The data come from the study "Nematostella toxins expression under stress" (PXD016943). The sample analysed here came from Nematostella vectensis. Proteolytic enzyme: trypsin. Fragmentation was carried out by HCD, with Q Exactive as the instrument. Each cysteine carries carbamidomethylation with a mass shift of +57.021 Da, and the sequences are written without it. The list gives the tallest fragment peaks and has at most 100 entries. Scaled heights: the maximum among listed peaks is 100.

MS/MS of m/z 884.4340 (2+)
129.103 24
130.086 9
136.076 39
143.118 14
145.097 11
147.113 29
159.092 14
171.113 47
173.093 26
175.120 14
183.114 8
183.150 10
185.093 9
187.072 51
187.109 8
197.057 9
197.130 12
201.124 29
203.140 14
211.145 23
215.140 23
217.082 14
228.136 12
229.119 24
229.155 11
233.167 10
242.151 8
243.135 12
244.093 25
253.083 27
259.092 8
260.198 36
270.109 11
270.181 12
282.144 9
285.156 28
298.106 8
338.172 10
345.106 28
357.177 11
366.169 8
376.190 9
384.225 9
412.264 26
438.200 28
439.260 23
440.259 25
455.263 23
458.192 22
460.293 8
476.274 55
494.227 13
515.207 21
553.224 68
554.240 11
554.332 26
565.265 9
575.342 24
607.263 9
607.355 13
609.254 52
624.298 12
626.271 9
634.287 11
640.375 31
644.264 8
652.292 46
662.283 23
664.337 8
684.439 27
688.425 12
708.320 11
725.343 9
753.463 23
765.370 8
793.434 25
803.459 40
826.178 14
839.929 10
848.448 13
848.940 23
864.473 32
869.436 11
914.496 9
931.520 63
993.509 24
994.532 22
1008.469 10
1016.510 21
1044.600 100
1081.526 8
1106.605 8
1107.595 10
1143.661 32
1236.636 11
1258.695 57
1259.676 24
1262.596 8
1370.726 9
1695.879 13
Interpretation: AVVGQVAEDFMDTTTAL
How sure: 90%
PTMs: none
Calculated monoisotopic mass: 1766.8397 Da
Precursor mass error: +7.8 ppm
Explained intensity: 9%
Protein match: Vinculin (NEMVEDRAFT_v1g245872, A7SKI3)
What each peak is:
m/z 171.113: b2
m/z 554.332: b6
m/z 455.263: b5
m/z 1016.510: b10
m/z 203.140: y2
m/z 143.118: a2
m/z 607.355: b7-H2O
m/z 270.181: b3
m/z 869.436: b9